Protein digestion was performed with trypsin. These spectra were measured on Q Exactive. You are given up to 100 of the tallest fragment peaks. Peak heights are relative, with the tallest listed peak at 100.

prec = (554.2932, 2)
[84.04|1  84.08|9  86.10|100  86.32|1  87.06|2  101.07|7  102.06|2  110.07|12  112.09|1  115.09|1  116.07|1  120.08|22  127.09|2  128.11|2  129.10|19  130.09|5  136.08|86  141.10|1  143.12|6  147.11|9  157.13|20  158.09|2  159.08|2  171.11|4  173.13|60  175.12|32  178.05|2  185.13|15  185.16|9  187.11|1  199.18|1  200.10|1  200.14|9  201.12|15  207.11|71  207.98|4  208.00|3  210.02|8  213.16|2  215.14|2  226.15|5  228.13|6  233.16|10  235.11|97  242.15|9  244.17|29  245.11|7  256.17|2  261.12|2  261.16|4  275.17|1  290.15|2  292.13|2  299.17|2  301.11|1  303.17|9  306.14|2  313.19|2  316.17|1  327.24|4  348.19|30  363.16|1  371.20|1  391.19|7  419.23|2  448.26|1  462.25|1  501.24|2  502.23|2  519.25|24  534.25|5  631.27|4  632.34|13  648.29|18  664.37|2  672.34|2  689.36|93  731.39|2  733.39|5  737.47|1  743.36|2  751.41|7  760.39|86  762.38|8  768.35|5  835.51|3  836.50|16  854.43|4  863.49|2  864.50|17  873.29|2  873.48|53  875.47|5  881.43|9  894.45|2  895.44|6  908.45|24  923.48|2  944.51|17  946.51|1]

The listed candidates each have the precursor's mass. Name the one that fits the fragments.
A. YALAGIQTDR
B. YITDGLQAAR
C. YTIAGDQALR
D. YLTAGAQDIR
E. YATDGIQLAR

Answer: A
Count of matched b and y ions: 12 for A, 2 for B, 2 for C, 2 for D and 4 for E.

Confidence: very strong
Annotated peaks:
84.04	imm Q-17
86.10	imm L/I
101.07	imm Q
112.09	imm R-17
136.08	imm Y
143.12	int GI-28
157.13	int AL-28
158.09	y1-17
171.11	int GI
175.12	y1
185.13	int AL
207.11	a2
235.11	b2
242.15	int IQ
256.17	int ALA
290.15	y2
299.17	int GIQ
313.19	int ALAG
348.19	b3
391.19	y3
419.23	b4
501.24	y4-18
502.23	y4-17
519.25	y4
632.34	y5
689.36	y6
743.36	y7-17
760.39	y7
873.48	y8
944.51	y9